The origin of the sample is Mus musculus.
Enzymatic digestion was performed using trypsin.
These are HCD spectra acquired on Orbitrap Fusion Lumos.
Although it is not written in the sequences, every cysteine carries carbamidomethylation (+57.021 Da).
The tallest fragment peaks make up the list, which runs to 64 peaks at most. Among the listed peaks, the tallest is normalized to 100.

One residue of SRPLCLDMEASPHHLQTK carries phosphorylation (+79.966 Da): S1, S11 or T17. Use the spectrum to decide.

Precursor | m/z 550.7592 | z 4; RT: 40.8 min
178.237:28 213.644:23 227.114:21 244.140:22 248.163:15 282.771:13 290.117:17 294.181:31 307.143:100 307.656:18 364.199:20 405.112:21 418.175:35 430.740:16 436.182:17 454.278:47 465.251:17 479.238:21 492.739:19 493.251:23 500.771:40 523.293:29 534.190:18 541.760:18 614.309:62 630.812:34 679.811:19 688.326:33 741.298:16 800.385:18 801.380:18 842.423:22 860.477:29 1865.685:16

The modification is located at S11, i.e. SRPLCLDMEAS(ph)PHHLQTK. S11 fits y2 at 248.163, y7^2 at 430.740 and y7 at 860.477; the alternative, T17, fails to. The signal assigned to b4 at 454.278, b5 at 614.309 and b7 at 842.423 is compatible with S11 and not with S1.

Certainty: 0.99
Peaks accounted for:
- 248.163: y2
- 860.477: y7
- 430.740: y7^2
- 679.811: y11^2
- 244.140: b2
- 454.278: b4
- 614.309: b5
- 307.656: b5^2
- 364.199: b6^2
- 842.423: b7
- 465.251: y8-H3PO4^2
- 500.771: y9-H3PO4^2
- 630.812: y11-H3PO4^2
- 688.326: y12-H3PO4^2
- 227.114: b2-NH3